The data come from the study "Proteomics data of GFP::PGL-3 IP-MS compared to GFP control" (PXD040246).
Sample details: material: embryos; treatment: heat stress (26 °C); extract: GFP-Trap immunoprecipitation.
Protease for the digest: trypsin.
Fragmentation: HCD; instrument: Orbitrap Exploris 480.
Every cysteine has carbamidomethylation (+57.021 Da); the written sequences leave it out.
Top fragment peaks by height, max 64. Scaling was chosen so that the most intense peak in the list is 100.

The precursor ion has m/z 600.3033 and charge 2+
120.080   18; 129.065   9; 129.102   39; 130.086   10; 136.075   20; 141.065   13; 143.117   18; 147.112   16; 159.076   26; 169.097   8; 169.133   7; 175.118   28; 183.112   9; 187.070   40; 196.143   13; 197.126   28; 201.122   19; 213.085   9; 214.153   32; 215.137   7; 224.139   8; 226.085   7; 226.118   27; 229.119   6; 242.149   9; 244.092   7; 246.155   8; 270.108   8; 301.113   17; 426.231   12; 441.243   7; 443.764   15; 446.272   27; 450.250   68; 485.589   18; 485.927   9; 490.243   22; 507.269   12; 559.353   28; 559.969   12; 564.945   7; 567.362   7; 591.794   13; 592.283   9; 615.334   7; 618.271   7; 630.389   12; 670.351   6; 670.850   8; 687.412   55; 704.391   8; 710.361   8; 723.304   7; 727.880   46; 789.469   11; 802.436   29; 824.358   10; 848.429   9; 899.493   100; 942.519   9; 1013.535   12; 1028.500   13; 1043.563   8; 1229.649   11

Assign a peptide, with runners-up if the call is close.
GENPDGALSLAR, very strong, 99%

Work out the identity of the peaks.
GA internal at 129.065, a2 at 159.076, y1 at 175.118, LS-H2O internal at 183.112, b2 at 187.070, LS internal at 201.122, PD internal at 213.085, GAL internal at 242.149, EN internal at 244.092, y2 at 246.155, PDG internal at 270.108, b3 at 301.113, y9-H2O++ at 441.243, y4 at 446.272, y9++ at 450.250, y10++ at 507.269, y5 at 559.353, prec-NH3++ at 591.794, y6 at 630.389, y7 at 687.412, y8 at 802.436, y9 at 899.493, y10 at 1013.535

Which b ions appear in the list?
b2 and b3.

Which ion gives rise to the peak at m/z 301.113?
The m/z 301.113 peak is b3, meaning the first 3 residues (GEN), charge 1+.